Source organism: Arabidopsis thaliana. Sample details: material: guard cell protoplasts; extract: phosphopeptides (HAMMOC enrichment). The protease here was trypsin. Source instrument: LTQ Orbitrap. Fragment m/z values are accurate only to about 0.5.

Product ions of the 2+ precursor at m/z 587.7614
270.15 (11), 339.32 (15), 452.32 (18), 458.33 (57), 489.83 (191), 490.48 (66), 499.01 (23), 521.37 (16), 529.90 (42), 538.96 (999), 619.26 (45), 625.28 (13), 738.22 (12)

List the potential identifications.
* RLS[+79.9663]LS[+79.9663]PWR: confident

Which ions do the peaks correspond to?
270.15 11 b2
339.32 15 b3-H3PO4
452.32 18 b4-H3PO4
458.33 57 y3
489.83 191 ?
490.48 66 ?
499.01 23 ?
521.37 16 ?
529.90 42 ?
538.96 999 precursor-H3PO4^2+
619.26 45 b5-H3PO4
625.28 13 ?
738.22 12 ?

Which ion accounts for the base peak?
m/z: 538.96 | Ion: precursor-H3PO4^2+ | Description: the whole peptide after loss of phosphoric acid